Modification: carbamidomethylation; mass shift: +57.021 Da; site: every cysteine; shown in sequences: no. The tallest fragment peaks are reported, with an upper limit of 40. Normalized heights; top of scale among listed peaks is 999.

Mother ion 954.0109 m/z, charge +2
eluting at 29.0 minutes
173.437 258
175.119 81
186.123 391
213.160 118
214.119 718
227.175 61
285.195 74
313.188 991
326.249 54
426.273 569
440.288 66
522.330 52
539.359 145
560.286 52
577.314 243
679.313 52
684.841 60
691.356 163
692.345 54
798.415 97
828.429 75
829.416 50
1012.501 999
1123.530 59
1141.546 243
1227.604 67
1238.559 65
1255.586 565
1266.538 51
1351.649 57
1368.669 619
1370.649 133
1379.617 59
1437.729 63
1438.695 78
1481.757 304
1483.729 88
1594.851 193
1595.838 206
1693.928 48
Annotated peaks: 175.12 (y1); 577.31 (y5); 691.36 (y6); 1012.50 (y9); 1141.55 (y10); 1255.59 (y11); 1368.67 (y12); 684.84 (y12++); 1481.76 (y13); 1594.85 (y14); 1693.93 (y15); 214.12 (b2); 313.19 (b3); 426.27 (b4); 539.36 (b5); 560.29 (y5-NH3); 1123.53 (y10-H2O); 1238.56 (y11-NH3); 1351.65 (y12-NH3); 522.33 (b5-NH3); 186.12 (a2); 285.20 (a3); 213.16 (internal-VL); 227.18 (internal-LI)
Best candidate: NVVLILNEPSHNPTGFR
ID confidence: less likely, 35%
Alternatives: NVVIILNEPSHNPTGFR (less likely, 30%); NVVLIINEPSHNPTGFR (less likely, 30%)
Leucine and isoleucine cannot be told apart here.
Precursor neutral mass: 1906.007 Da

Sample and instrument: The sample material stems from Fusobacterium nucleatum subsp. nucleatum ATCC 23726. Recorded for this sample: strain: ATCC 23726. Proteins were cut into peptides with trypsin. Instrument used: Orbitrap Fusion. Fragmentation used: HCD.